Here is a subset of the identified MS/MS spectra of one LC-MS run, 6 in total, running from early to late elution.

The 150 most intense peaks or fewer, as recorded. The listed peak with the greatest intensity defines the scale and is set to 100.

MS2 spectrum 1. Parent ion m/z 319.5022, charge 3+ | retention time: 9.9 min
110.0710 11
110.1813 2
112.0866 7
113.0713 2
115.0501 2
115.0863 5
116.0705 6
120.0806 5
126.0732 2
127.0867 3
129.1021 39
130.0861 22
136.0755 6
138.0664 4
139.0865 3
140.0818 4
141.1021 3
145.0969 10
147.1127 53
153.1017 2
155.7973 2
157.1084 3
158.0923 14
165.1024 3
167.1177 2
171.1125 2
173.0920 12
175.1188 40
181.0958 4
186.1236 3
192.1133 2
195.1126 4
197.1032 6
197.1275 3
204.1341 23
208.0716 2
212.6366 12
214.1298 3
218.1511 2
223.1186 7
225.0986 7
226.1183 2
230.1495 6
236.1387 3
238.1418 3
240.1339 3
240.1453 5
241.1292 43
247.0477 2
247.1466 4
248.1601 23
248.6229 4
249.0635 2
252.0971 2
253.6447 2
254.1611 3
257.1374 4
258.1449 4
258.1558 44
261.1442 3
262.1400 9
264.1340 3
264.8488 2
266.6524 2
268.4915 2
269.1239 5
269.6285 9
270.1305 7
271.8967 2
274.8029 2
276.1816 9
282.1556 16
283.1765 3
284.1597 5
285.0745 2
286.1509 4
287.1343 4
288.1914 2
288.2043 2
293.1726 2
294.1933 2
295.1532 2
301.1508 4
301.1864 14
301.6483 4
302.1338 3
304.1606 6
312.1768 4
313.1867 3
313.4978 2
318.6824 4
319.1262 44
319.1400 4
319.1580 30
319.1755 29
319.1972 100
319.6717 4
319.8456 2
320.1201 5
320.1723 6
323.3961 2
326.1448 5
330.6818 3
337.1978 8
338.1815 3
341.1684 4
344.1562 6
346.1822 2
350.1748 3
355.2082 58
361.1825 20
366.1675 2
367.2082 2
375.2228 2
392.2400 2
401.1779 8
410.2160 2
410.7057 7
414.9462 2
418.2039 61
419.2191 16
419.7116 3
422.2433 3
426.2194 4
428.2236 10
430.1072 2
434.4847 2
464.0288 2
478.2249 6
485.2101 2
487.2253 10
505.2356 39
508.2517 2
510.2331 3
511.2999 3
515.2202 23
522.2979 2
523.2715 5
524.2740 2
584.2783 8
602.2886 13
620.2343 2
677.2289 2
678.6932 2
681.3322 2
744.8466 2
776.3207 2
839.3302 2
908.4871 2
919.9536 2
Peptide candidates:
1. TRPPSGGER - very strong
Bonds covered: 8 of 8
Protein match: Inhibin alpha chain (INHA, P05111)
Taxon: Homo sapiens
Neutral mass: 955.485 Da
Labelled peaks: 175.1188 = y1 +R, 304.1606 = y2 +E, 361.1825 = y3 +G, 181.0958 = y3++, 418.2039 = y4 +G, 505.2356 = y5 +S, 602.2886 = y6 +P, 301.6483 = y6++, 350.1748 = y7++ +P, 428.2236 = y8++ +R, 258.1558 = b2 +TR, 355.2082 = b3 +P, 157.1084 = y1-H2O, 158.0923 = y1-NH3, 286.1509 = y2-H2O, 287.1343 = y2-NH3, 344.1562 = y3-NH3, 401.1779 = y4-NH3, 487.2253 = y5-H2O, 584.2783 = y6-H2O, 681.3322 = y7-H2O, 341.1684 = y7-H2O++, 419.2191 = y8-H2O++, 419.7116 = y8-NH3++, 240.1453 = b2-H2O, 241.1292 = b2-NH3, 337.1978 = b3-H2O, 338.1815 = b3-NH3, 261.1442 = b5-H2O++, 313.4978 = precursor-H2O+++, 115.0501 = int GG, 167.1177 = int PP-CO, 195.1126 = int PP, 254.1611 = int RP, 112.0866 = immonium R-NH3

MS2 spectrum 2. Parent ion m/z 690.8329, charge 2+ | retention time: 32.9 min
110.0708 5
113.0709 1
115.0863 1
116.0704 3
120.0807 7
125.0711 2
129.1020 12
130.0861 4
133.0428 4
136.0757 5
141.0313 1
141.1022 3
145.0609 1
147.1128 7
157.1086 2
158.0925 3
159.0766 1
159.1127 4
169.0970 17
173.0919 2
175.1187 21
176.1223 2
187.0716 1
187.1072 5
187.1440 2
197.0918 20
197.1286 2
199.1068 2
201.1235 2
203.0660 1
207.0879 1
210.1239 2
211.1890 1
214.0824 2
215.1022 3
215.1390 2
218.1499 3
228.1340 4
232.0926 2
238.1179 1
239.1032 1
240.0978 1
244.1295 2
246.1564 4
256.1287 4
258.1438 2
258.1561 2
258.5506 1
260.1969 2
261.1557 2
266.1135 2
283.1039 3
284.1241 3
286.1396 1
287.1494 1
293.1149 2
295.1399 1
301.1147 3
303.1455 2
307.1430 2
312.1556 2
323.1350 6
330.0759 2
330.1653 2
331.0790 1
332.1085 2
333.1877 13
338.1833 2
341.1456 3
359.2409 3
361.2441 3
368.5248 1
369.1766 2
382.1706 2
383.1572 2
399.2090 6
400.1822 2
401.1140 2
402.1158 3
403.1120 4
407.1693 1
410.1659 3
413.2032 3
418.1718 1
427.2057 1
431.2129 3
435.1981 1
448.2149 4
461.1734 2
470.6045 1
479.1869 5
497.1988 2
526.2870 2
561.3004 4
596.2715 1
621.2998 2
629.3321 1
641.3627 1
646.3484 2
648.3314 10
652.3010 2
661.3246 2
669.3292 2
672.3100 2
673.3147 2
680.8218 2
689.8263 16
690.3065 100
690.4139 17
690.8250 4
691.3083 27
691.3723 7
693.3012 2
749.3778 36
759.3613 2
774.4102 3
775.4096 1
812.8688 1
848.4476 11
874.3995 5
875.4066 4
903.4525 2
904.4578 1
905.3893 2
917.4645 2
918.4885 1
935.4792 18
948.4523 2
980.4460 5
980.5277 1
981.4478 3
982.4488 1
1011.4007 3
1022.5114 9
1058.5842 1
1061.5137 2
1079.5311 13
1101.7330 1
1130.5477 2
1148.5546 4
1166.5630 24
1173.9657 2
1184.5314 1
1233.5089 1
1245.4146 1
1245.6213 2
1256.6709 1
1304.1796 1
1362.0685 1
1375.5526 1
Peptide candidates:
1. (+42.01)-TASGSSVTSLDGTR - very strong
Bonds covered: 11 of 13
Protein match: Protein NDRG1 (NDRG1, Q92597)
Taxon: Homo sapiens
Neutral mass: 1379.651 Da
Labelled peaks: 175.1187 = y1 +R, 333.1877 = y3 +GT, 448.2149 = y4 +D, 561.3004 = y5 +L, 648.3314 = y6 +S, 749.3778 = y7 +T, 848.4476 = y8 +V, 935.4792 = y9 +S, 1022.5114 = y10 +S, 1079.5311 = y11 +G, 1166.5630 = y12 +S, 215.1022 = b2 +(+42.01)-TA, 157.1086 = y1-H2O, 158.0925 = y1-NH3, 258.1561 = y2-H2O, 917.4645 = y9-H2O, 1061.5137 = y11-H2O, 1148.5546 = y12-H2O, 197.0918 = b2-H2O, 284.1241 = b3-H2O, 341.1456 = b4-H2O, 116.0704 = a1, 187.1072 = a2, 145.0609 = int SG, 159.0766 = int AS, 201.1235 = int VT, 214.0824 = int SGS-H2O, 232.0926 = int SGS, 286.1396 = int LDG, 176.1223 = y1 M+1

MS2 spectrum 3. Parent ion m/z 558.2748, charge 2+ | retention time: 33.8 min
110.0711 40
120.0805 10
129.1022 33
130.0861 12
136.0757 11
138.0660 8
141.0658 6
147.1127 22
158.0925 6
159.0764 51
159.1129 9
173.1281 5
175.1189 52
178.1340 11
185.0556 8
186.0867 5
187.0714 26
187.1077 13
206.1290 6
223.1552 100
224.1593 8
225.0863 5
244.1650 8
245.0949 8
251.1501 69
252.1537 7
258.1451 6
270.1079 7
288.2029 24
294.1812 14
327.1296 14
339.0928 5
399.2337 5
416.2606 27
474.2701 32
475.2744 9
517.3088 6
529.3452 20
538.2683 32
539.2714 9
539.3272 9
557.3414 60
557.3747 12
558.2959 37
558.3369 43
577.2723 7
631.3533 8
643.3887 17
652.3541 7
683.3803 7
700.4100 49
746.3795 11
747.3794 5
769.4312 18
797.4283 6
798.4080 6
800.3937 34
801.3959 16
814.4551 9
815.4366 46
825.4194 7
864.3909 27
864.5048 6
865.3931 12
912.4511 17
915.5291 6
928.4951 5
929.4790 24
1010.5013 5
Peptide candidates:
1. DANN(+0.98)GNLQLR - very strong
Bonds covered: 8 of 9
Protein match: Lupus La protein (SSB, P05455)
Taxon: Homo sapiens
Neutral mass: 1114.535 Da
Labelled peaks: 175.1189 = y1 +R, 288.2029 = y2 +L, 416.2606 = y3 +Q, 529.3452 = y4 +L, 643.3887 = y5 +N, 700.4100 = y6 +G, 815.4366 = y7 +N(+0.98), 929.4790 = y8 +N, 187.0714 = b2 +DA, 158.0925 = y1-NH3, 399.2337 = y3-NH3, 683.3803 = y6-NH3, 798.4080 = y7-NH3, 912.4511 = y8-NH3, 159.0764 = a2

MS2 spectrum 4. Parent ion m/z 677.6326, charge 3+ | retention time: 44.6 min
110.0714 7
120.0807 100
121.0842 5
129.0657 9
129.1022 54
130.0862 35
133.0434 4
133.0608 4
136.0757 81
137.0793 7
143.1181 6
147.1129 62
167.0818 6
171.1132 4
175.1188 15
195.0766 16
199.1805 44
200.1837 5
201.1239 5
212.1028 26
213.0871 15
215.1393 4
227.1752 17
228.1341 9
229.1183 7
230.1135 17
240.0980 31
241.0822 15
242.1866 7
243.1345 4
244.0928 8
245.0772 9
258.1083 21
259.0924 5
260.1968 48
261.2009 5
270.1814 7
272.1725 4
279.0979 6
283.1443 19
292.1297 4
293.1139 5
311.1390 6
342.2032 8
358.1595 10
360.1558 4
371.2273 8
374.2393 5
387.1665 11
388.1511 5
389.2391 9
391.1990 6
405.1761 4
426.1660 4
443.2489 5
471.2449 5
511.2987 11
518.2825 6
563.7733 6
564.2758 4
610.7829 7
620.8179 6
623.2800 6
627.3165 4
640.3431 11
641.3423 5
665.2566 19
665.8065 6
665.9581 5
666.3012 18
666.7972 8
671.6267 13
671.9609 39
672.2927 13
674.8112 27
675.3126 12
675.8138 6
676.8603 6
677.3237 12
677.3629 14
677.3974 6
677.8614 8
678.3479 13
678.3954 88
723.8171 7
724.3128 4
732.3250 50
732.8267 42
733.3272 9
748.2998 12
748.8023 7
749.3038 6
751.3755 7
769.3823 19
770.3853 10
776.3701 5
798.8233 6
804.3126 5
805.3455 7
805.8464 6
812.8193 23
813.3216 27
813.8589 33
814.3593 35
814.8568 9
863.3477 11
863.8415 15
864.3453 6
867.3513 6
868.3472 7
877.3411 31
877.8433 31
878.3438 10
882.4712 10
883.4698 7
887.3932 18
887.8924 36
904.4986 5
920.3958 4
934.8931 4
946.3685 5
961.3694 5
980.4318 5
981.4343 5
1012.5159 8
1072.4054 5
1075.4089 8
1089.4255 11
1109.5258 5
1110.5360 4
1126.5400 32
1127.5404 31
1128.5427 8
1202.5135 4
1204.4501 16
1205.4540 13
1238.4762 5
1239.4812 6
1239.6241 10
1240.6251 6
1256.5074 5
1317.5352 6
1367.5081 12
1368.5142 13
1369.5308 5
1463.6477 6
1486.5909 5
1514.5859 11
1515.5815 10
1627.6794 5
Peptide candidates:
1. QEFYDQC(+57.02)QREEEELK - very strong
Bonds covered: 10 of 14
Protein match: Septin-14 (SEPTIN14, Q6ZU15)
Taxon: Homo sapiens
Neutral mass: 2029.876 Da
Labelled peaks: 147.1129 = y1 +K, 260.1968 = y2 +L, 389.2391 = y3 +E, 518.2825 = y4 +E, 776.3701 = y6 +EE, 610.7829 = y9++ +C(+57.02)QR, 674.8112 = y10++ +Q, 1463.6477 = y11 +D, 732.3250 = y11++, 813.8589 = y12++ +Y, 887.3932 = y13++ +F, 258.1083 = b2 +QE, 405.1761 = b3 +F, 129.1022 = y1-H2O, 130.0862 = y1-NH3, 242.1866 = y2-H2O, 371.2273 = y3-H2O, 665.8065 = y10-H2O++, 666.3012 = y10-NH3++, 723.8171 = y11-NH3++, 805.3455 = y12-NH3++, 240.0980 = b2-H2O, 241.0822 = b2-NH3, 387.1665 = b3-H2O, 388.1511 = b3-NH3, 665.2566 = b5-H2O, 748.2998 = b11-H2O++, 812.8193 = b12-H2O++, 877.3411 = b13-H2O++, 230.1135 = a2, 671.6267 = precursor-H2O+++, 671.9609 = precursor-NH3+++, 215.1393 = int EL-CO, 243.1345 = int EL, 244.0928 = int DQ, 259.0924 = int EE, 279.0979 = int YD, 283.1443 = int FY-CO, 311.1390 = int FY, 426.1660 = int FYD, 120.0807 = immonium F, 133.0434 = immonium C(cam), 136.0757 = immonium Y, 121.0842 = immonium F M+1, 137.0793 = immonium Y M+1, 261.2009 = y2 M+1, 666.7972 = y10-NH3++ M+1, 672.2927 = precursor-NH3+++ M+1, 675.3126 = y10++ M+1, 675.8138 = y10++ M+2, 724.3128 = y11-NH3++ M+1, 732.8267 = y11++ M+1, 733.3272 = y11++ M+2, 748.8023 = b11-H2O++ M+1, 749.3038 = b11-H2O++ M+2, 805.8464 = y12-NH3++ M+1, 813.3216 = b12-H2O++ M+1, 814.3593 = y12++ M+1, 814.8568 = y12++ M+2, 877.8433 = b13-H2O++ M+1, 878.3438 = b13-H2O++ M+2, 887.8924 = y13++ M+1

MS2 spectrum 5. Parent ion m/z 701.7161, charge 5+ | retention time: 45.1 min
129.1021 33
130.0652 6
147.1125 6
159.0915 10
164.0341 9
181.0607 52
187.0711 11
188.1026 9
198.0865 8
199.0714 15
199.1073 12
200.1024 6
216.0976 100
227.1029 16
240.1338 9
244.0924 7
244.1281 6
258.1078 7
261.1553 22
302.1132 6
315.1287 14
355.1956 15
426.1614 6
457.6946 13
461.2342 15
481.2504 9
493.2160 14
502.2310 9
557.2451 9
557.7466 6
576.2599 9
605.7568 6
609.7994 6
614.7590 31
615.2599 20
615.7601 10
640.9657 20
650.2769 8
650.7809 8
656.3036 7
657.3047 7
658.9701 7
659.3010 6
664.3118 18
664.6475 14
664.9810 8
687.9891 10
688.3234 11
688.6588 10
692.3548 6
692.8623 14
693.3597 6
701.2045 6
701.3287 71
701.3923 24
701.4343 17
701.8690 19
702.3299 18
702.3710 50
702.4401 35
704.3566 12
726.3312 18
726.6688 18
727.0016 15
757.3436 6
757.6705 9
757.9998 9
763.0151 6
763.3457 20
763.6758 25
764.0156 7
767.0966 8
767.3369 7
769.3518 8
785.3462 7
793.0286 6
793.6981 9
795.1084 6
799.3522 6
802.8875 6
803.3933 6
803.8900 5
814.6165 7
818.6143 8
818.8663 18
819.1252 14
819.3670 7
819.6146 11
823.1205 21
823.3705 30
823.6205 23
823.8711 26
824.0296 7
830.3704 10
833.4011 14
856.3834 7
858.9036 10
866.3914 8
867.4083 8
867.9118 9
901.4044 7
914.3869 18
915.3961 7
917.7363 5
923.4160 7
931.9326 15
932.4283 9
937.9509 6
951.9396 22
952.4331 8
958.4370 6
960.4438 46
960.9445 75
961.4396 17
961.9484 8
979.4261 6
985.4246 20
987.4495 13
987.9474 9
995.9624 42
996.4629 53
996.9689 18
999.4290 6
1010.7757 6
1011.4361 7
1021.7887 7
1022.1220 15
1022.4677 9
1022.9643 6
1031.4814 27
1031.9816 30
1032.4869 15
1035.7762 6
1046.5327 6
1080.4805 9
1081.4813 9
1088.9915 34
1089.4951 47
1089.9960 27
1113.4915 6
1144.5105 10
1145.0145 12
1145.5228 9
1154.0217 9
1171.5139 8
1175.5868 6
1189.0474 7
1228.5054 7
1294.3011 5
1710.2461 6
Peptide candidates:
1. SQPEKWDEEAQDAAGEEEKEQEKEKDAENK - very strong
Bonds covered: 17 of 29
Protein match: Cancer/testis antigen 47A (CT47A1, Q5JQC4)
Taxon: Homo sapiens
Neutral mass: 3503.544 Da
Labelled peaks: 147.1125 = y1 +K, 261.1553 = y2 +N, 461.2342 = y4 +AE, 576.2599 = y5 +D, 704.3566 = y6 +K, 833.4011 = y7 +E, 481.2504 = y8++ +K, 609.7994 = y10++ +QE, 802.8875 = y13++ +EKE, 867.4083 = y14++ +E, 931.9326 = y15++ +E, 960.4438 = y16++ +G, 995.9624 = y17++ +A, 664.3118 = y17+++, 1031.4814 = y18++ +A, 687.9891 = y18+++, 1088.9915 = y19++ +D, 726.3312 = y19+++, 1021.7887 = y26+++, 216.0976 = b2 +SQ, 129.1021 = y1-H2O, 244.1281 = y2-NH3, 858.9036 = y14-NH3++, 923.4160 = y15-NH3++, 987.4495 = y17-NH3++, 1080.4805 = y19-NH3++, 1144.5105 = y20-NH3++, 198.0865 = b2-H2O, 199.0714 = b2-NH3, 188.1026 = a2, 200.1024 = int AAG, 258.1078 = int DAA, 315.1287 = int AQD, 355.1956 = int PEK, 656.3036 = int PEKWD, 785.3462 = int PEKWDE, 159.0915 = immonium W, 664.6475 = y17+++ M+1, 664.9810 = y17+++ M+2, 688.3234 = y18+++ M+1, 688.6588 = y18+++ M+2, 726.6688 = y19+++ M+1, 727.0016 = y19+++ M+2, 803.3933 = y13++ M+1, 803.8900 = y13++ M+2, 867.9118 = y14++ M+1, 932.4283 = y15++ M+1, 960.9445 = y16++ M+1, 961.4396 = y16++ M+2, 961.9484 = y16++ M+3, 987.9474 = y17-NH3++ M+1, 996.4629 = y17++ M+1, 996.9689 = y17++ M+2, 1022.1220 = y26+++ M+1, 1031.9816 = y18++ M+1, 1032.4869 = y18++ M+2, 1089.4951 = y19++ M+1, 1089.9960 = y19++ M+2, 1145.0145 = y20-NH3++ M+1, 1145.5228 = y20-NH3++ M+2

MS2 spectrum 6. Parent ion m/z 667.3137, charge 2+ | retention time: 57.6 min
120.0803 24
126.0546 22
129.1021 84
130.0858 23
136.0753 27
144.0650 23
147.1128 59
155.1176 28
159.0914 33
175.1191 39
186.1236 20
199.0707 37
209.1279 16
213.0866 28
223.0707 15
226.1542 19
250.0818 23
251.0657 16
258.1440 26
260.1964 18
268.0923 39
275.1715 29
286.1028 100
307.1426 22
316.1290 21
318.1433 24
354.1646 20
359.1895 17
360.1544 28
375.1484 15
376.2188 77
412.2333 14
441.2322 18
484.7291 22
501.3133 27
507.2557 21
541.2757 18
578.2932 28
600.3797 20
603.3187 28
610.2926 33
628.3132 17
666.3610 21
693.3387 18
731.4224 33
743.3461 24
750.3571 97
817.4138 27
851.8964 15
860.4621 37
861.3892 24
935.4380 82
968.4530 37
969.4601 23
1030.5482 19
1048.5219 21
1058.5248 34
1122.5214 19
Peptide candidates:
1. (+42.01)-ENLGQGWMTQK - very strong
Bonds covered: 8 of 10
Protein match: Epoxide hydrolase 1 (EPHX1, P07099)
Taxon: Homo sapiens
Neutral mass: 1332.613 Da
Labelled peaks: 147.1128 = y1 +K, 275.1715 = y2 +Q, 376.2188 = y3 +T, 507.2557 = y4 +M, 693.3387 = y5 +W, 750.3571 = y6 +G, 935.4380 = y8 +GQ, 1048.5219 = y9 +L, 286.1028 = b2 +(+42.01)-EN, 129.1021 = y1-H2O, 130.0858 = y1-NH3, 258.1440 = y2-NH3, 359.1895 = y3-NH3, 861.3892 = y7-NH3, 268.0923 = b2-H2O, 144.0650 = a1, 375.1484 = int GWM, 159.0914 = immonium W

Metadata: Species: Homo sapiens. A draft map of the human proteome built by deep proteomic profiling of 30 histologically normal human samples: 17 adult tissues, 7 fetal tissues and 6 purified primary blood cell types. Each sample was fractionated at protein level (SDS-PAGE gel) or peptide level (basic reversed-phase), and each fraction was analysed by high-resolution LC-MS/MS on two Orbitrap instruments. Experimental condition: clinical group: histologically normal; time: adult; material: ovary; extract: SDS-PAGE gel protein fractionation; method: gel fractionation, LTQ Orbitrap Elite; fraction: 16. Proteolysis: trypsin. These are HCD spectra.